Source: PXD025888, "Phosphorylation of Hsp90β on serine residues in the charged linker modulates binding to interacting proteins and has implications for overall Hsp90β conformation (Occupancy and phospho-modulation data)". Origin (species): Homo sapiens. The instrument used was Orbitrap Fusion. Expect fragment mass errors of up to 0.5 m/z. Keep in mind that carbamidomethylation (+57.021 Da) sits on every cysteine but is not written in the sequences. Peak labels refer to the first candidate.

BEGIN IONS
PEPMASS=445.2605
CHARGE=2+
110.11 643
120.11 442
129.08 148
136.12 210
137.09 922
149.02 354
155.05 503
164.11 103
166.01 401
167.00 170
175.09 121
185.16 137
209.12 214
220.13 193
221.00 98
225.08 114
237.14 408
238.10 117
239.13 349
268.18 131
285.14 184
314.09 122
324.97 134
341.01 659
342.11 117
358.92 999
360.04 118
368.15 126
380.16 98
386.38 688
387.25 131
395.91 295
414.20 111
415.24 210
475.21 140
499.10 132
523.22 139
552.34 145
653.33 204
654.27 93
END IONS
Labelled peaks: y1 +K[Label:13C(6)15N(2)] 155.05 | y2 +L 268.18 | y3 +F 415.24 | y4 +H 552.34 | y5 +T 653.33 | y6++ +H 395.91 | b2 +VH 237.14 | b4 +TH 475.21 | y1-H2O 137.09 | a2 209.12 | imm(H) 110.11 | imm(F) 120.11 | y5 13C 654.27
Interpretation: VHTHFLK[Label:13C(6)15N(2)] - 99%
Mods: a heavy SILAC label on K7
Molecular formula: C36[13C]6H64N10[15N]2O9
Calculated mass: 888.5061 Da
Precursor error: +0.4 ppm
Matched intensity: 41%
Backbone bonds with an ion: 6 of 6
Protein: Proto-oncogene vav (VAV1, P15498)
Position in protein: 246-252
Protein's organism: Homo sapiens